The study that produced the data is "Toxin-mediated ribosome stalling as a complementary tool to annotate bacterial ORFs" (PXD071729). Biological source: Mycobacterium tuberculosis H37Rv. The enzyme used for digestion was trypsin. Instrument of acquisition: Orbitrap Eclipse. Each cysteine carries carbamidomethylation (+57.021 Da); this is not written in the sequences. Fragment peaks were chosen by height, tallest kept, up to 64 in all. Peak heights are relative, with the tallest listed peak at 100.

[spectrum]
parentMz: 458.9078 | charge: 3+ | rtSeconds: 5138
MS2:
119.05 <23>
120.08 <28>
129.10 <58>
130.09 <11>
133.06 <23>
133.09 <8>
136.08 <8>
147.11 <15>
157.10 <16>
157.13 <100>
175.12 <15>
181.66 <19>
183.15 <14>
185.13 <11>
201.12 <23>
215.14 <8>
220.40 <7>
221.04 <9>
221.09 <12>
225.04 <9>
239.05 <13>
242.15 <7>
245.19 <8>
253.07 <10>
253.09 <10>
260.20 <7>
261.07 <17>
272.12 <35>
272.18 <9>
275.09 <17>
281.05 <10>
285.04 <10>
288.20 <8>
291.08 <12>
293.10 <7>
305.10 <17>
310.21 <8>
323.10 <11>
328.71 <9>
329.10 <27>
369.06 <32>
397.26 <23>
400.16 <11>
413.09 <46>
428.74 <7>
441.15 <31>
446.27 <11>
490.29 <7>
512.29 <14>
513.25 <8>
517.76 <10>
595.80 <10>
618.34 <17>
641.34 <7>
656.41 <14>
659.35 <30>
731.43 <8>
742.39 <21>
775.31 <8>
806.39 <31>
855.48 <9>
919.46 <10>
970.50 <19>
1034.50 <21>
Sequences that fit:
1. AIGVDLM(+15.99)FDHIK	firm
Chemical formula: C62H99N15O18S; Mass error: +0.2 ppm; Share of listed intensity explained: 45%; Taxon: Mycobacterium tuberculosis
Matched peaks: 120.08 immonium F | 129.10 y1-H2O | 130.09 y1-NH3 | 147.11 y1 | 157.13 a2 | 185.13 b2 | 242.15 b3 | 260.20 y2 | 272.12 int. GVD | 397.26 y3 | 400.16 int. FDH | 512.29 y4 | 517.76 y8++ | 595.80 y10++ | 641.34 y5-H2O | 659.35 y5 | 742.39 y6-CH4SO | 806.39 y6 | 855.48 y7-CH4SO | 919.46 y7 | 970.50 y8-CH4SO | 1034.50 y8